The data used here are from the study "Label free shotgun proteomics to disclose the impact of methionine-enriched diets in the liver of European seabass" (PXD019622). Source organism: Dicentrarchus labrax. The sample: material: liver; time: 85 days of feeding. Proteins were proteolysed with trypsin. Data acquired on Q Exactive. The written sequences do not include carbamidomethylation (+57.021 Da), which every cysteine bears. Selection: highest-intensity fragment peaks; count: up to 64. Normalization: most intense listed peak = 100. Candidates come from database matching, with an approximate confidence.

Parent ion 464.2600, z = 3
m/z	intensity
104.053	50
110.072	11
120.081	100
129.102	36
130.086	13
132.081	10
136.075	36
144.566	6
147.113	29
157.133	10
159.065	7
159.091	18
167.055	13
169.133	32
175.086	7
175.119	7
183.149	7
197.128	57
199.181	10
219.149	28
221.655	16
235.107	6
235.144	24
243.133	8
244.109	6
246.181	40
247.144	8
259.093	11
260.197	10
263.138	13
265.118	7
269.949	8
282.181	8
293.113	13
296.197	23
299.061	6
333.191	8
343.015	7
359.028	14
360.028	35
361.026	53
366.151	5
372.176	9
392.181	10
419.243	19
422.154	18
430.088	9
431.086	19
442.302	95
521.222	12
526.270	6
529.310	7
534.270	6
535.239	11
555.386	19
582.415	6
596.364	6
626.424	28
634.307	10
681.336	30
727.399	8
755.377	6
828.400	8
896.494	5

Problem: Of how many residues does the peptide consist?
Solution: It contains 12 residues.

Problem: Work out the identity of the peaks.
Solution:
  147.113 y(1) +K
  246.181 y(2) +V
  442.302 y(4) +PV
  221.655 y(4)++
  555.386 y(5) +I
  626.424 y(6) +A
  263.138 b(2) +VY
  392.181 b(3) +E
  521.222 b(4) +E
  634.307 b(5) +L
  129.102 y(1)-H2O
  130.086 y(1)-NH3
  235.144 a(2)
  282.181 internal-AIP
  296.197 internal-PVV
  372.176 internal-EEL
  422.154 internal-YEE
  535.239 internal-YEEL
  104.053 M immonium
  136.075 Y immonium

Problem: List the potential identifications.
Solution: VYEELMAIPVVK (0.99)

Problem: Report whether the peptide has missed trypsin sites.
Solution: Missed cleavages: none.

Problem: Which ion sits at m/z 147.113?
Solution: That peak, m/z 147.113, is y(1): the last residue (K), charge 1+.

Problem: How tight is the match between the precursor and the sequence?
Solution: m/z (calc) = 464.2599; error = +0.3 ppm.